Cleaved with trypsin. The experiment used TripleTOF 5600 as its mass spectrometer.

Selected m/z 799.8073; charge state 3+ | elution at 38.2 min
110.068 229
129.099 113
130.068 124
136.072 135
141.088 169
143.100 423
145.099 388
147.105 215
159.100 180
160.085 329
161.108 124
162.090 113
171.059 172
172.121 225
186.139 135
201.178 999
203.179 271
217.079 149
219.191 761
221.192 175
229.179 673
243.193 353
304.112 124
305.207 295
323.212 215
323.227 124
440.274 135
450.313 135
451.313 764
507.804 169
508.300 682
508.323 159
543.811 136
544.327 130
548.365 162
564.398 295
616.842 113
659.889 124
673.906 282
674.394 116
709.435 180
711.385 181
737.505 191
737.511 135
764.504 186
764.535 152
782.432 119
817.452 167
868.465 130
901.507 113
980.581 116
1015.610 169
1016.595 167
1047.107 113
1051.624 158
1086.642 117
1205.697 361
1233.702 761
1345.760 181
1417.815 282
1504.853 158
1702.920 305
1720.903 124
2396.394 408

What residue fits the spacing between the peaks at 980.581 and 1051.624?
For a gap of 71.043, the match is alanine (A), with residue mass 71.037.

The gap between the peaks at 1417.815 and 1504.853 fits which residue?
The spacing comes out at 87.038. That corresponds to serine (S), residue mass 87.032.

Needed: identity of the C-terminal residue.
The residue is lysine (K).

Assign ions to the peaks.
304.112,internal SES
451.313,y1
508.300,b3++
543.811,b4++
564.398,y2
673.906,b6++
737.511,b1
764.504,y4
817.452,b9++
980.581,y6
1015.610,b3
1051.624,y7
1086.642,b4
1233.702,b5
1417.815,b7
1504.853,b8
1702.920,b10-H2O
1720.903,b10

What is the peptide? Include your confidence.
{"(itraq8)-K(itraq8)YDAFLASESLIK(itraq8)": "confident, 99%"}